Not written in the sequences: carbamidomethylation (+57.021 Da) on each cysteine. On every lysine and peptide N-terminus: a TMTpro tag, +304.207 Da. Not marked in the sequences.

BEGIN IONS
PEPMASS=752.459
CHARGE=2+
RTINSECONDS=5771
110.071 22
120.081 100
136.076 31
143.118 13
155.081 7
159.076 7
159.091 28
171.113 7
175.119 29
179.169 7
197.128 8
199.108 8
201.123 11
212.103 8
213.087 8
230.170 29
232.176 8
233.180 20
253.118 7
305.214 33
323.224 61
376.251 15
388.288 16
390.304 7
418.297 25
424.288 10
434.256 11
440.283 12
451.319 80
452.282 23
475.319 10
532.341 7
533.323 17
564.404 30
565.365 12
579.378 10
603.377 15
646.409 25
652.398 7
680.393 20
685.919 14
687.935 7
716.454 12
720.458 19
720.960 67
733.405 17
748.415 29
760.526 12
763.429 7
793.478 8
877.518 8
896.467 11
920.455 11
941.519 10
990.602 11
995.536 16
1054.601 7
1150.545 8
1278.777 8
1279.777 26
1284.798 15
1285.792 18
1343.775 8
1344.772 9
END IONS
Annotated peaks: y1 +K (451.319), y2 +I (564.404), b1 +F (452.282), b2 +L (565.365), b3 +D (680.393), y4-CH4SO (760.526), b4-CH4SO (763.429), a1 (424.288), a3 (652.398), p-CH4SO²⁺ (720.458), imm F (120.081), tag ion (305.214)
Interpretation: FLDM[Oxidation]LIK
Confidence in the match: 95%
Could also be: n/a
Modified residues: oxidation on M4
Elemental formula: C58[13C]14H120N10[15N]4O17S
Theoretical neutral mass: 1502.9028 Da
Matched intensity: 30%
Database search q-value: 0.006
Observed mass: 1502.903 Da
Order not fixed by the main ion series: M4-L5

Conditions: The sample analysed here came from Homo sapiens. Protein digestion was performed with trypsin. Mass spectrometer: Orbitrap Exploris 480. Fragmentation method: HCD.